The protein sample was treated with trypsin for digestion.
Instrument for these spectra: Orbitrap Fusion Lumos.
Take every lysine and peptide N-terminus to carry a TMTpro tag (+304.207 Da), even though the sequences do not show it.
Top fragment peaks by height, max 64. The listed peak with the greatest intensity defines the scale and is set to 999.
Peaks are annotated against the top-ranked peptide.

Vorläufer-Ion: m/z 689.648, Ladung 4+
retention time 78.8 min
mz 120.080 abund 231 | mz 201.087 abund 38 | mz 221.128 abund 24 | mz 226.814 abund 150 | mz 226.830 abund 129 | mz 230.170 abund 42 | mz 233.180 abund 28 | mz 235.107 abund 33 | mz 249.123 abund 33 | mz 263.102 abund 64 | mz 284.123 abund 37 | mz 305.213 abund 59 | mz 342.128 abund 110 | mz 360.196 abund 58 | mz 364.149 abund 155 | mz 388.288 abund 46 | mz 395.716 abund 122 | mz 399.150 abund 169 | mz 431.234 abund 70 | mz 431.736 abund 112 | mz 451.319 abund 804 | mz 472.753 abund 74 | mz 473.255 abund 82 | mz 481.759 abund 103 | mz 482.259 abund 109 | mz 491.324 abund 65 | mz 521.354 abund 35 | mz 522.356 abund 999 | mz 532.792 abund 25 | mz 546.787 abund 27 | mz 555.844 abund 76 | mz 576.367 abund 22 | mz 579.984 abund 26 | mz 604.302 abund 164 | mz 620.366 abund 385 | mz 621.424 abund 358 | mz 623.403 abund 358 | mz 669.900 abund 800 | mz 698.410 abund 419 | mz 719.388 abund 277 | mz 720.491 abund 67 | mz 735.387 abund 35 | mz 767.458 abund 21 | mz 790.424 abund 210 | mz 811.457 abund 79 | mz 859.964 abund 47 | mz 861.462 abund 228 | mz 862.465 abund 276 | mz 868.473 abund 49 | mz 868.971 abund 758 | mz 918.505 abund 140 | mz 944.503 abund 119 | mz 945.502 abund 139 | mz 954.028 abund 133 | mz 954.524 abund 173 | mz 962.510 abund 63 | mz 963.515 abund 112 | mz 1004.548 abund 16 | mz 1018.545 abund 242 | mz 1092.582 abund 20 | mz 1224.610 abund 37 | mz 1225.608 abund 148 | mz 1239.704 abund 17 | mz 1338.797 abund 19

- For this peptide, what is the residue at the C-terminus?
  K, that is, lysine.

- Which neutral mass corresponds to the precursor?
  From (m/z − 1.00728) × 4 we get 2754.563 Da.

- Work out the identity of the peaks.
  m/z 451.319: y1 +K
m/z 522.356: y2 +A
m/z 621.424: y3 +V
m/z 720.491: y4 +V
m/z 491.324: b3^2+ +MLK
m/z 555.844: b4^2+ +E
m/z 620.366: b5^2+ +E
m/z 1338.797: b6 +V
m/z 669.900: b6^2+
m/z 698.410: b7^2+ +G
m/z 811.457: b9^2+ +PE
m/z 868.971: b10^2+ +D
m/z 918.505: b11^2+ +V
m/z 954.028: b12^2+ +A
m/z 1018.545: b13^2+ +E
m/z 859.964: b10-H2O^2+
m/z 945.502: b12-NH3^2+
m/z 201.087: internal AE
m/z 284.123: internal GPE
m/z 342.128: internal PED
m/z 399.150: internal GPED
m/z 305.213: whole tag
m/z 954.524: b12^2+ 13C

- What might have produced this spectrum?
  MLKEEVGPEDVAEVVAK
Assignment confidence: confident
Runners-up: -
Likely interfering peptide: EGIDAATFDFATAK [z=3] - y3 623.403, b4 719.388, b5 790.424, b6 861.462, b7 962.510, b9 1224.610